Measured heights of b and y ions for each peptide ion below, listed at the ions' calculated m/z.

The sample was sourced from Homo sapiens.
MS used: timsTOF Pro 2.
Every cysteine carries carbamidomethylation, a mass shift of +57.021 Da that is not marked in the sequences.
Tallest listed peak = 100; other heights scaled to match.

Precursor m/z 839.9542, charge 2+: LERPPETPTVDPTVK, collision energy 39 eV
1332.679=71 [b12]
1280.673=23 [y12]
1235.627=46 [b11]
1021.531=18 [b9]
957.525=39 [y9]
722.383=49 [b6]
559.309=55 [y5]
444.282=100 [y4]
399.235=34 [b3]
347.229=96 [y3]
246.181=45 [y2]

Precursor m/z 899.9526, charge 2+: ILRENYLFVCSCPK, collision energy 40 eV
1555.740=73 [b12]
1049.578=43 [b8]
1010.480=93 [y8]
902.509=48 [b7]
651.259=80 [y5]
491.228=73 [y4]
244.166=100 [y2]

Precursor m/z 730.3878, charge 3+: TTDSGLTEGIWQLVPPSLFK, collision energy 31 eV
1028.614=65 [y9]
994.030=60 [y18^2+]
975.463=57 [b10]
900.555=40 [y8]
805.357=60 [b8]
787.471=35 [y7]
688.403=78 [y6]
676.315=32 [b7]
591.350=100 [y5]
514.811=88 [y9^2+]

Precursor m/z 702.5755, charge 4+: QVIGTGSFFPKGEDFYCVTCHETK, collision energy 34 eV
1234.038=38 [y21^2+]
1197.503=37 [y9]
1155.004=29 [y19^2+]
1082.977=43 [y17^2+]
1034.439=35 [y8]
967.443=52 [b17^2+]
937.478=26 [b9]
935.909=51 [y15^2+]
874.409=46 [y7]
823.335=58 [y13^2+]
790.409=22 [b8]
775.340=100 [y6]
730.303=63 [y11^2+]
674.293=63 [y5]
672.789=60 [y10^2+]
643.341=34 [b7]
599.255=74 [y9^2+]
517.723=39 [y8^2+]
514.262=47 [y4]
499.287=31 [b5]
437.708=70 [y7^2+]
398.240=24 [b4]
341.218=25 [b3]
248.160=53 [y2]

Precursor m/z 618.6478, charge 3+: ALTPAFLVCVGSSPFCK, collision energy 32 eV
1140.518=84 [y10]
1041.449=25 [y9]
881.419=41 [y8]
835.407=75 [y15^2+]
784.884=22 [y14^2+]
782.350=52 [y7]
725.329=97 [y6]
638.297=95 [y5]
570.762=66 [y10^2+]
551.265=100 [y4]
454.266=77 [b5]

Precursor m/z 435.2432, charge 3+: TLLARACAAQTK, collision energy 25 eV
749.361=35 [y7]
601.837=50 [y11^2+]
545.295=100 [y10^2+]
518.293=24 [y5]
488.753=27 [y9^2+]
447.256=28 [y4]
376.219=21 [y3]
248.160=31 [y2]

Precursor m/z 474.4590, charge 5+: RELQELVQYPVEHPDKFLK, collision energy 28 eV
1013.541=57 [y8]
884.499=22 [y7]
868.489=25 [b7]
769.420=65 [b6]
747.440=32 [y6]
742.891=62 [b12^2+]
686.867=30 [y11^2+]
656.336=74 [b5]
605.335=100 [y10^2+]
556.809=50 [y9^2+]
527.294=37 [b4]
442.753=81 [y7^2+]
407.265=67 [y3]
399.235=63 [b3]
286.151=55 [b2]

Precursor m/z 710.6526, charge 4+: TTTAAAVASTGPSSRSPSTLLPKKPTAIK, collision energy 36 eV
1197.689=77 [y24^2+]
1162.171=72 [y23^2+]
1112.637=56 [y22^2+]
1077.118=54 [y21^2+]
1033.602=78 [y20^2+]
983.078=66 [y19^2+]
882.577=34 [y8]
657.429=52 [y6]
616.330=45 [b7]
605.400=82 [y11^2+]
554.876=53 [y10^2+]
529.334=51 [y5]
498.334=100 [y9^2+]
446.225=64 [b5]
441.792=68 [y8^2+]

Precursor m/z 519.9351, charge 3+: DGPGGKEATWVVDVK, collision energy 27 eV
1046.552=41 [y9]
999.453=4 [b10]
917.509=15 [y8]
846.472=13 [y7]
813.374=36 [b9]
745.424=80 [y6]
712.326=42 [b8]
693.375=37 [y13^2+]
644.848=4 [y12^2+]
641.289=11 [b7]
616.338=32 [y11^2+]
559.345=100 [y5]
512.246=38 [b6]
500.230=52 [b10^2+]
460.277=40 [y4]
373.216=49 [y6^2+]
246.181=34 [y2]

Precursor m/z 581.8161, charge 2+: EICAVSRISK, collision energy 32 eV
1016.519=62 [b9]
929.487=57 [b8]
920.498=95 [y8]
760.468=53 [y7]
689.430=100 [y6]
590.362=71 [y5]

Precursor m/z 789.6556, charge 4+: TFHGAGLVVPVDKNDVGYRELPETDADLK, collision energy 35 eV
1187.100=52 [y21^2+]
1137.566=82 [y20^2+]
1089.040=58 [y19^2+]
1078.050=68 [b20^2+]
1039.505=86 [y18^2+]
1001.515=37 [y9]
981.992=37 [y17^2+]
917.945=57 [y16^2+]
882.483=100 [b9]
853.947=76 [b17^2+]
825.436=66 [b16^2+]
803.410=48 [y14^2+]
791.378=78 [y7]
783.415=49 [b8]
775.902=73 [b15^2+]
753.875=35 [y13^2+]
684.346=56 [b7]
661.367=60 [b13^2+]
561.288=18 [y5]
514.241=57 [b5]
490.272=56 [b10^2+]
446.261=37 [y4]
443.204=35 [b4]
386.182=14 [b3]
260.197=69 [y2]
249.123=41 [b2]